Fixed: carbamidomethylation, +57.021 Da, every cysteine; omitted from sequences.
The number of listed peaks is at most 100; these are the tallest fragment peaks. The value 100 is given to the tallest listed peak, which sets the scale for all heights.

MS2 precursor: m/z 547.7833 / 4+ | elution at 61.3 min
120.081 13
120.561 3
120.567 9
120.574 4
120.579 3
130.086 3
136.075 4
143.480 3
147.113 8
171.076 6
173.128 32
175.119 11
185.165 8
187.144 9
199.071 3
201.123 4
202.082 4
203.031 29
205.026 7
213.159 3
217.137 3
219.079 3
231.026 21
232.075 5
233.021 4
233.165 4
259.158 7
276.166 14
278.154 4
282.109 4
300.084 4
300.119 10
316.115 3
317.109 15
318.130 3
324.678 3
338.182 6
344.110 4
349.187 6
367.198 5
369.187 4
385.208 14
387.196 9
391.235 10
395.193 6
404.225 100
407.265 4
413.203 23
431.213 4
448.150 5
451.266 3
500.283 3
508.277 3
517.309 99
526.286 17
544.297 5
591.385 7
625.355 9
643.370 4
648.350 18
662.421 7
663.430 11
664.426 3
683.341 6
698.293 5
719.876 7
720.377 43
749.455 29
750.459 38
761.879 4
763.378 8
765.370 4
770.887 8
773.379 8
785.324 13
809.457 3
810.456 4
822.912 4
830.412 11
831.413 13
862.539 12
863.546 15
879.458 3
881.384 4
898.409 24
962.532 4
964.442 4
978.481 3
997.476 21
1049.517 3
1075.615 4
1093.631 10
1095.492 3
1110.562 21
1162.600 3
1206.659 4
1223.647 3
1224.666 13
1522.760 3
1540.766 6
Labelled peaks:
173.128 int. LS-CO
175.119 y1
185.165 int. LV-CO
199.071 b2-H2O
201.123 int. LS
202.082 int. SN
213.159 int. LV
219.079 int. MS
259.158 y4++
276.166 y2
300.119 b3-H2O
317.109 int. SND
318.130 b3
324.678 y5++
338.182 int. LSH
387.196 y3-NH3
404.225 y3
413.203 b4-H2O
431.213 b4
448.150 int. MSND
451.266 int. LSHL
500.283 y4-NH3
517.309 y4
526.286 b5-H2O
544.297 b5
625.355 b6-H2O
643.370 b6
648.350 y5
761.879 b14-H2O++
763.378 y6
770.887 b14++
773.379 y13++
822.912 y14++
879.458 y15++
962.532 b9-H2O
1075.615 b10-H2O
1093.631 b10
1095.492 y9
1206.659 b11-H2O
1224.666 b11
1522.760 b14-H2O
1540.766 b14
Putative peptide: ESTILVLSHLMSNDMIQTR
Reliability: 0.99
Molecular formula: C92H158N26O31S2
Calculated monoisotopic mass: 2187.1028 Da
Precursor mass error: +0.6 ppm
Matched intensity: 49%
Bond coverage: 12 of 18
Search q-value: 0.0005
From protein: Condensin complex subunit 1 (dpy-28, Q9U2M1)
Neutral mass: 2187.104 Da
Order not shown by the fragments: E1-T3, L7-L10, S12-N13

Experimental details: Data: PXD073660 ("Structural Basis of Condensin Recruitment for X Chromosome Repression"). Sample from Caenorhabditis elegans. Conditions of this sample: treatment: BS3 cross-linking; dose: 0.5 mM BS3; extract: in-gel trypsin digest of cross-linked bands. Enzyme used for proteolysis: trypsin. These spectra were measured on Orbitrap Ascend.